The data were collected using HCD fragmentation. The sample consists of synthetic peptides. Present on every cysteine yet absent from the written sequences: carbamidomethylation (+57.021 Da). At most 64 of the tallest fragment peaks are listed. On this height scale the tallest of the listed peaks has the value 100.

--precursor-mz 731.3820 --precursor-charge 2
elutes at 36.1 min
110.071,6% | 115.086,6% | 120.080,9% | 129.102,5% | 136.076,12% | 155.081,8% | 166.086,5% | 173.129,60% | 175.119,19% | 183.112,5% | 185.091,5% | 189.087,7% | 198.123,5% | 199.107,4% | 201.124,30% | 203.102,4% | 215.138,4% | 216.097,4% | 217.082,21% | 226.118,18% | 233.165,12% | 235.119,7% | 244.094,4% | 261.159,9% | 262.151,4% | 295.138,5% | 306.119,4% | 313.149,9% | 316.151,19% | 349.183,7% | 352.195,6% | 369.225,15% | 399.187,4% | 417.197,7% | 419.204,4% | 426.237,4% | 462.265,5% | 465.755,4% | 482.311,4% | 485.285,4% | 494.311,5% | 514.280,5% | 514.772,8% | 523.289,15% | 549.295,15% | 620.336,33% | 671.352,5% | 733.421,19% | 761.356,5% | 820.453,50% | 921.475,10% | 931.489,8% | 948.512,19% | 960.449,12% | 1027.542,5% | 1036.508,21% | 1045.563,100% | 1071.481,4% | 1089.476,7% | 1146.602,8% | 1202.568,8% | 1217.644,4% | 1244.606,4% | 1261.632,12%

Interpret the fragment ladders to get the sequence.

The neutral mass is 1460.749 Da for the 2+ precursor at m/z 731.3820.

y series, read from the C-terminus, beginning at water plus a proton (19.018):
y1 175.119: +156.101 = R
y2 262.151: +87.032 = S
y3 349.183: +87.032 = S
y4 462.265: +113.082 = L/I
y5 549.295: +87.030 = S
y6 620.336: +71.041 = A
y7 733.421: +113.085 = L/I
y8 820.453: +87.032 = S
y9 948.512: +128.059 = Q
y10 1045.563: +97.051 = P
y11 1146.602: +101.039 = T
y12 1261.632: +115.030 = D
Step from the final y ion to the whole peptide (MH+): 200.12 = a mass that would fit L/I + S, or T + V

b-ion series, N-terminus onward, starting at 1.007 (a proton):
b2 201.124: +200.117 = a mass that would fit L/I + S, or T + V
b3 316.151: +115.027 = D
b4 417.197: +101.046 = T

These singly charged ions give only part of the sequence: <200.117>DTPQSLASLSSR. Each L may be isoleucine.

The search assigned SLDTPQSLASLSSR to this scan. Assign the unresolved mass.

- SL: calculated 200.116, observed 200.117
The whole peptide comes to 1460.747 Da, against 1460.749 measured.

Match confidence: confident
Peaks accounted for:
  175.119 y1 +R
  262.151 y2 +S
  349.183 y3 +S
  462.265 y4 +L
  549.295 y5 +S
  620.336 y6 +A
  733.421 y7 +L
  820.453 y8 +S
  948.512 y9 +Q
  1045.563 y10 +P
  523.289 y10++
  1146.602 y11 +T
  1261.632 y12 +D
  201.124 b2 +SL
  316.151 b3 +D
  417.197 b4 +T
  931.489 y9-NH3
  465.755 y9-H2O++
  1027.542 y10-H2O
  514.280 y10-H2O++
  514.772 y10-NH3++
  1244.606 y12-NH3
  183.112 b2-H2O
  399.187 b4-H2O
  173.129 a2
  189.087 DT-CO internal
  198.123 PQ-CO internal
  199.107 TP internal
  216.097 QS internal
  217.082 DT internal
  226.118 PQ internal
  295.138 PQS-H2O internal
  313.149 PQS internal
  426.237 PQSL internal